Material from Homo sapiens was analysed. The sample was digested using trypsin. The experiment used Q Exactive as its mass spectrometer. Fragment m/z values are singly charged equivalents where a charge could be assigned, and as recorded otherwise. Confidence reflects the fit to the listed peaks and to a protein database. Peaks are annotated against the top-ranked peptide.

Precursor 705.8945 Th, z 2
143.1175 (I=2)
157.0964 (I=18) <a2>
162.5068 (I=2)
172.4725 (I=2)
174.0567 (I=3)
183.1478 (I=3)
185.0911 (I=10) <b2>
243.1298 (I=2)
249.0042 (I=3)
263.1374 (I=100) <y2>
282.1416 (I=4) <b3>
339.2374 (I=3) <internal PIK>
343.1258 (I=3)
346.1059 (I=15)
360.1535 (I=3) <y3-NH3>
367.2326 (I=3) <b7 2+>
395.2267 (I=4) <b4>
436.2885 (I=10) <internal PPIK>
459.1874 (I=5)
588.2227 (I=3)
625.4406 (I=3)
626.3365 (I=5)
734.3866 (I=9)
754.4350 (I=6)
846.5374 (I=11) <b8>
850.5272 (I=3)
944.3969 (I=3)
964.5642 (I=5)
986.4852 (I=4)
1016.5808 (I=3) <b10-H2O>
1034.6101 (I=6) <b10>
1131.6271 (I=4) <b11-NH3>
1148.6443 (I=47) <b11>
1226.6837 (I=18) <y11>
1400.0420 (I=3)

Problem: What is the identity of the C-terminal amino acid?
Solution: Phenylalanine (F)

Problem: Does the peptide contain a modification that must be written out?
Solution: None to report.

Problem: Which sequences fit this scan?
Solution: SPPIKPLLGMNPF (confidence 0.99)

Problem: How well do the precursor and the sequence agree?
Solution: A theoretical m/z of 705.8943 puts the error at +0.3 ppm.

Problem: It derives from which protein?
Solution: E1A-binding protein p400 (EP400, Q96L91), residues 2476 to 2488.

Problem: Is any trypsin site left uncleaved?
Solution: Zero missed sites.

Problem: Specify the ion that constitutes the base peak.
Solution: The ion at m/z 263.1374 is y2, corresponding to the last 2 residues (PF), charge 1+.